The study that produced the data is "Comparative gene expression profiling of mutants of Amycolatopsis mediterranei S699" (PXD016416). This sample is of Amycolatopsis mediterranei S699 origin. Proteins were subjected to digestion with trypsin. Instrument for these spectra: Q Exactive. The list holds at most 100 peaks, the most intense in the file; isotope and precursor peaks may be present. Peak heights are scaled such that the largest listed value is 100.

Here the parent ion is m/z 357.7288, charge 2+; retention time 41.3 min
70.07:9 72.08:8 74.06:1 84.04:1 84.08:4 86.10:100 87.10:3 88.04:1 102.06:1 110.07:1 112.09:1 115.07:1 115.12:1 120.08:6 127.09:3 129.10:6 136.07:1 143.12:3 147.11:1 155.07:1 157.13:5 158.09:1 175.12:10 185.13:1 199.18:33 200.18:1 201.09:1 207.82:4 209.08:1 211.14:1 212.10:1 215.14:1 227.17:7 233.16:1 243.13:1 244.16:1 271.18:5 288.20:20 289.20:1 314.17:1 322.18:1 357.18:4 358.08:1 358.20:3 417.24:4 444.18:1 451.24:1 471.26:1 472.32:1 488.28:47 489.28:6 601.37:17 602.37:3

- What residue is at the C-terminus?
  K, that is, lysine.

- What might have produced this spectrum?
  LIAQAAK 0.98

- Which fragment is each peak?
  147.11: y1
417.24: y4
488.28: y5
601.37: y6
227.17: b2
129.10: y1-H2O
271.18: y3-H2O
471.26: y5-NH3
199.18: a2
157.13: int. IA-CO
185.13: int. IA
84.04: imm(Q-NH3)
84.08: imm(K-NH3)
86.10: imm(L/I)
87.10: imm(L/I) isotope
200.18: a2 isotope
489.28: y5 isotope
602.37: y6 isotope

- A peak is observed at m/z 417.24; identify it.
  The ion y4 gives the peak at m/z 417.24; it corresponds to the last 4 residues (QAAK), charge 1+.